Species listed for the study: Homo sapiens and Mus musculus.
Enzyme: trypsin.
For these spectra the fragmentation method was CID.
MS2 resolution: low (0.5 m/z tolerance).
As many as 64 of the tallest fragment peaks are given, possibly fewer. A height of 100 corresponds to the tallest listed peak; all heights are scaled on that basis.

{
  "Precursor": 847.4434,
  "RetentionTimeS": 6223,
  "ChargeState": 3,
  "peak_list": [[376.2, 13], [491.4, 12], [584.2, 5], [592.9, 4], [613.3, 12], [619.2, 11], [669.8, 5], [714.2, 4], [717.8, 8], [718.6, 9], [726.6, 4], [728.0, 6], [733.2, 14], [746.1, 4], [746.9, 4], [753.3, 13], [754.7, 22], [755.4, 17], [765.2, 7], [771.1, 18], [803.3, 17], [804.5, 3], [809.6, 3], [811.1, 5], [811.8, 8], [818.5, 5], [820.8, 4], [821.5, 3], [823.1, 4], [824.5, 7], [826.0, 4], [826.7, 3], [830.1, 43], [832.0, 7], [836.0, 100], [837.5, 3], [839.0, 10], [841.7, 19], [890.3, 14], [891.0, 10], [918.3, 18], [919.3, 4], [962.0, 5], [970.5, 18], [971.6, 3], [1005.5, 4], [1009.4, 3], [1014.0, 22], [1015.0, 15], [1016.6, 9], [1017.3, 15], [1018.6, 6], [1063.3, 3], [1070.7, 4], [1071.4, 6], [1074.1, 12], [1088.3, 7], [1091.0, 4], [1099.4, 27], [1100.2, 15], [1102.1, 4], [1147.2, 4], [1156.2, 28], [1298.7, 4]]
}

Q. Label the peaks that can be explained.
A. 376.2 -> y1 +K(+229.16); 619.2 -> y3 +QD; 733.2 -> y4 +N; 918.3 -> y6 +AN; 1017.3 -> y7 +V; 613.3 -> y9++ +HA; 669.8 -> y10++ +I; 754.7 -> y12++ +GL; 890.3 -> y15++ +GTI; 970.5 -> y16++ +C(+57.02); 1014.0 -> y17++ +S; 1099.4 -> y19++ +GN; 1156.2 -> y20++ +I; 771.1 -> y20+++; 584.2 -> b6-NH3; 753.3 -> b15-H2O++; 1016.6 -> b20-H2O++; 1074.1 -> b21-H2O++; 811.8 -> b16++ or y13++; 841.7 -> precursor-H2O+++

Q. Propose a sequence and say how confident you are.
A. QTIGNSC(+57.02)GTIGLIHAVANNQDK(+229.16)
Confidence in the match: 0.99

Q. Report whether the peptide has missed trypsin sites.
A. None.

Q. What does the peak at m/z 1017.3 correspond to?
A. The identity of the m/z 1017.3 peak is y7: the last 7 residues (VANNQDK), charge 1+.